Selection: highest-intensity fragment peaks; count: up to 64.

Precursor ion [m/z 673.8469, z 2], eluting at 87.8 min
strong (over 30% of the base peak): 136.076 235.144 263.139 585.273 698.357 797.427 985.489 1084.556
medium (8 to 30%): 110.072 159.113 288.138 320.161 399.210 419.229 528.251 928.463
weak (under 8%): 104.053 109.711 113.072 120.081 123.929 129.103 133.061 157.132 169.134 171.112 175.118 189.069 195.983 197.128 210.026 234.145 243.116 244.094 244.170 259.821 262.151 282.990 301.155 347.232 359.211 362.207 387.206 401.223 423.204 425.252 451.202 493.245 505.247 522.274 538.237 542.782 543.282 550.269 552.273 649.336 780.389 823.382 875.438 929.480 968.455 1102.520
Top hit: VYVGMVIGEHSR
Match confidence: 0.99
PTMs: none
Chemical formula: C59H95N17O17S
Calculated monoisotopic mass: 1345.6813 Da
Precursor error: -1.5 ppm
Matched intensity: 84%
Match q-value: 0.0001
Assignments: 235.144: a2, 263.139: b2, 985.489: y9, 136.076: immonium Y, 698.357: y6, 585.273: y5, 797.427: y7, 1084.556: y10, 110.072: immonium H, 288.138: internal-VGM, 928.463: y8, 399.210: y3, 419.229: b4, 320.161: internal-YVG, 528.251: y4, 387.206: internal-VGMV, 175.118: y1, 262.151: y2, 550.269: b5, 451.202: internal-YVGM, 362.207: b3, 543.282: b10++, 968.455: y9-NH3, 401.223: internal-GMVI, 542.782: y10++, 649.336: b6, 493.245: y9++, 104.053: immonium M, 171.112: internal-IG, 522.274: a5, 189.069: internal-GM

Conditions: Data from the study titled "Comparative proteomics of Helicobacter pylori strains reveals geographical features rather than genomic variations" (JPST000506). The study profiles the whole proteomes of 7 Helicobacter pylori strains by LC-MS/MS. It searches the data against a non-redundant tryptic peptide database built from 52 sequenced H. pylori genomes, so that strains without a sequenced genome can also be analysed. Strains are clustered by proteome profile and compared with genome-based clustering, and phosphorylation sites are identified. Conditions of this sample: organism: Helicobacter pylori. Cleavage enzyme: trypsin.